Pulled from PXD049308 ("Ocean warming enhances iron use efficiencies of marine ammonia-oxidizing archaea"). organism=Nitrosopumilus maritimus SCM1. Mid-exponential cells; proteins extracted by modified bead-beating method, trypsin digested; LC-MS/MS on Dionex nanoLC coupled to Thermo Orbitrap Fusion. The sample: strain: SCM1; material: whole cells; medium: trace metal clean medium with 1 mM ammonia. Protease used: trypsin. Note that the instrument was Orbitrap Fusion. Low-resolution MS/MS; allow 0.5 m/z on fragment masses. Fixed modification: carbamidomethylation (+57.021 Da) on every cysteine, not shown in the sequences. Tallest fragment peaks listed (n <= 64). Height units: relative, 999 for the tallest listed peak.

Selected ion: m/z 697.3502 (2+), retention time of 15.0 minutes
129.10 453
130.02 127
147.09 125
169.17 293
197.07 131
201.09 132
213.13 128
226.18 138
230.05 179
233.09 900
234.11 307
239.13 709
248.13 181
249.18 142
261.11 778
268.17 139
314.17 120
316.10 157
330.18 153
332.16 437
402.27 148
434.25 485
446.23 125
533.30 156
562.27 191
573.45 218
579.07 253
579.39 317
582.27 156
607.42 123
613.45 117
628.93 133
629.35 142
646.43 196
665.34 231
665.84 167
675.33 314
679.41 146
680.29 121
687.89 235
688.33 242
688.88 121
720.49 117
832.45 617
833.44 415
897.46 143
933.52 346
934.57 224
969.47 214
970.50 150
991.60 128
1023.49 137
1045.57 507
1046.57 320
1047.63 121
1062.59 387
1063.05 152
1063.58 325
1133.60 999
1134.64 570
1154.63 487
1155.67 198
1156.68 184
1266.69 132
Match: M[Oxidation]LAETGEIVGETK (99%)
PTMs: oxidation on M1 | Elemental formula: C58H100N14O23S | Monoisotopic mass: 1392.6806 Da | Mass error: +3.7 ppm | Protein match: Alkyl hydroperoxide reductase/ Thiol specific antioxidant/ Mal allergen (Nmar_1252, A9A1G9) | Location: 87-99 | Order not shown by the fragments: M1-L2, G6-E7, G10-E11
Assignments: 147.09 (y1), 248.13 (y2), 434.25 (y4), 533.30 (y5), 646.43 (y6), 832.45 (y8), 933.52 (y9), 1062.59 (y10), 1133.60 (y11), 261.11 (b2), 332.16 (b3), 562.27 (b5), 129.10 (y1-18), 629.35 (y6-17), 1045.57 (y10-17), 314.17 (b3-18), 233.09 (a2), 688.33 (parent-18^2), 833.44 (y8 isotope), 934.57 (y9 isotope), 1046.57 (y10-17 isotope), 1134.64 (y11 isotope)